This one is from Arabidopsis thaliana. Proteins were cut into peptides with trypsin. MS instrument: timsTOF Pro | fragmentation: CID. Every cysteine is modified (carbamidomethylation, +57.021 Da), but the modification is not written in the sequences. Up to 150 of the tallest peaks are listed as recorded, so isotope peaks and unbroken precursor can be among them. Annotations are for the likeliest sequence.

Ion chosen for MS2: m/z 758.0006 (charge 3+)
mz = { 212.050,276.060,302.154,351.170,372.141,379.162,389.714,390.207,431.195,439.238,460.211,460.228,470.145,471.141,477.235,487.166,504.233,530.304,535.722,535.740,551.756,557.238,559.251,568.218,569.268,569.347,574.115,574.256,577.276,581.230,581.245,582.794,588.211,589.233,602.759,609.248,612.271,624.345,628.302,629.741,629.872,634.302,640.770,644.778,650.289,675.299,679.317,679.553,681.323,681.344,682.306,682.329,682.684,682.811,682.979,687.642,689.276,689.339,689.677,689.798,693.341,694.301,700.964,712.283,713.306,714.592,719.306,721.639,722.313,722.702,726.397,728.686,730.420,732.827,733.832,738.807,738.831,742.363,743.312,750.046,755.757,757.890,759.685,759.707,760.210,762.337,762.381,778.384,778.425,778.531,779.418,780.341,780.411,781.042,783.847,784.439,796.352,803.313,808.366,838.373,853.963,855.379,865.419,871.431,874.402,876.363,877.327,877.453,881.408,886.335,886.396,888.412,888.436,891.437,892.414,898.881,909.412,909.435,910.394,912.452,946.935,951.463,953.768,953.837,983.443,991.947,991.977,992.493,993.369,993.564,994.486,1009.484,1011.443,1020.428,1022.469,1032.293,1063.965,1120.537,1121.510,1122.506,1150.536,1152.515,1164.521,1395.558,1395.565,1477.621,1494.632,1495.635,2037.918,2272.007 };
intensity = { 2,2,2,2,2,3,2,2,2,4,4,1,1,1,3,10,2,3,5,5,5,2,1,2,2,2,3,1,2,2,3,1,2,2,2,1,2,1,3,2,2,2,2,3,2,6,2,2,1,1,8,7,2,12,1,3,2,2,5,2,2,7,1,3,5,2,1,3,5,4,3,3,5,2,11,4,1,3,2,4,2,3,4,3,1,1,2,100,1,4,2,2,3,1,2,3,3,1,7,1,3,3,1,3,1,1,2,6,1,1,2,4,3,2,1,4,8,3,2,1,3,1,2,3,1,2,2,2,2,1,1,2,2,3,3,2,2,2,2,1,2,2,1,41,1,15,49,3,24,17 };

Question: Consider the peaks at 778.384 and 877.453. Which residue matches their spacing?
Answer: For a gap of 99.069, the match is valine (V), with residue mass 99.068.

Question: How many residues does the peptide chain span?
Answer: 21 residues.

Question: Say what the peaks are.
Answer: 477.235 [y4+], 681.323 [y6+], 778.384 [y7+], 877.453 [y8+], 992.493 [y9+], 1152.515 [y10+], 682.306 [y12++], 732.827 [y13++], 2037.918 [y19+], 379.162 [b4+], 693.341 [b7+], 808.366 [b8+], 909.412 [b9+], 640.770 [b12++], 1395.558 [b13+], 1494.632 [b14+], 796.352 [b15++], 460.211 [y4-NH3+], 910.394 [y16-NH3++], 551.756 [b11-H2O++], 689.276 [b13-H2O++], 1477.621 [b14-NH3+], 738.807 [b14-H2O++], 351.170 [a4+], 881.408 [a9+], 2272.007 [precursor+], 302.154 [internal PGF], 431.195 [internal PGFE], 487.166 [internal PNCD], 682.811 [y12++ M+1], 1495.635 [b14+ M+1]

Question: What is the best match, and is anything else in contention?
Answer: AYGSGKEDTPNCDVPGFENSK (confidence 0.99)